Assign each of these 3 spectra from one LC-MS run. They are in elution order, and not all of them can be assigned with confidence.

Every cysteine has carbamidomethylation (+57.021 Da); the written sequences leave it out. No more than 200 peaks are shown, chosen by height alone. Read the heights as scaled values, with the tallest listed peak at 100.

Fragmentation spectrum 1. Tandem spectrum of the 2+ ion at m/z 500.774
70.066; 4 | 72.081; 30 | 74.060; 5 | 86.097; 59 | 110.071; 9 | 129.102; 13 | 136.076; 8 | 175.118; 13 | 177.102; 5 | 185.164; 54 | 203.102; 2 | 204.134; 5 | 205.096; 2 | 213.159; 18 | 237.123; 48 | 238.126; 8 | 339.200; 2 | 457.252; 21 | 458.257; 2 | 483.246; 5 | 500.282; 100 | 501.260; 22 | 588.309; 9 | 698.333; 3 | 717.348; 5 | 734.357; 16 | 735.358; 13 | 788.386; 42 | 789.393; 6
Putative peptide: LVAEGEQVR (0.85)
Ion assignments: {"175.12": "y1 +R", "588.31": "y5", "717.35": "y6 +E", "788.39": "y7 +A", "213.16": "b2 +LV", "185.16": "a2", "72.08": "immonium V", "86.10": "immonium L/I", "789.39": "y7 iso1"}

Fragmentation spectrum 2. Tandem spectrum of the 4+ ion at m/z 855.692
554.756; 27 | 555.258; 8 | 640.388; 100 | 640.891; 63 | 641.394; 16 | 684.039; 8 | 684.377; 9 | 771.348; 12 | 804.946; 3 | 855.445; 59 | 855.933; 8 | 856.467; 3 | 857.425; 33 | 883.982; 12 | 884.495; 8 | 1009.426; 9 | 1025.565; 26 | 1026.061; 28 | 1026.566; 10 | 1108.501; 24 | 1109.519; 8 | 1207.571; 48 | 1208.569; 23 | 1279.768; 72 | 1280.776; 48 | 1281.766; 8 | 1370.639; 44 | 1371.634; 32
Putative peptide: EFGRDQFEVVYPSVSAEAEPPVTVVDKVVAR (0.60)
Ion assignments: {"1279.77": "y12", "640.39": "y12^2+", "804.95": "y15^2+ +EAE", "883.98": "y17^2+ +SA", "1025.57": "y20^2+ +PSV", "684.04": "y20^3+", "1009.43": "b8", "1108.50": "b9 +V", "554.76": "b9^2+", "1207.57": "b10 +V", "1370.64": "b11 +Y", "555.26": "b9^2+ iso1", "640.89": "y12^2+ iso1", "641.39": "y12^2+ iso2", "684.38": "y20^3+ iso1", "1026.06": "y20^2+ iso1", "1026.57": "y20^2+ iso2", "1208.57": "b10 iso1", "1280.78": "y12 iso1", "1371.63": "b11 iso1"}

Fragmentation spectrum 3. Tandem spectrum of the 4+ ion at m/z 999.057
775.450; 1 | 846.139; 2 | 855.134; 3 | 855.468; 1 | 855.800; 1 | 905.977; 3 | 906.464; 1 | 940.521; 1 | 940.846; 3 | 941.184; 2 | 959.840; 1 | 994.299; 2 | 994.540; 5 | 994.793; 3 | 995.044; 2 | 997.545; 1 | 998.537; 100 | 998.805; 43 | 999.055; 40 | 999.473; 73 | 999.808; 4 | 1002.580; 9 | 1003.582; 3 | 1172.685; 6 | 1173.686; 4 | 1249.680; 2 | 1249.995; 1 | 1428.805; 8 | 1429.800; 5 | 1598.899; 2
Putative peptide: not identified

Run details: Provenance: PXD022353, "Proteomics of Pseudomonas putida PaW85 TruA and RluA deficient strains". The specimen is from Pseudomonas putida KT2440. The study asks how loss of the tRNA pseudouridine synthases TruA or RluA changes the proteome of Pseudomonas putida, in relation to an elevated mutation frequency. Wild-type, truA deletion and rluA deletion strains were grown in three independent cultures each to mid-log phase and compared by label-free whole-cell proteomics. The proteins underwent trypsin digestion. Run on LTQ Orbitrap XL.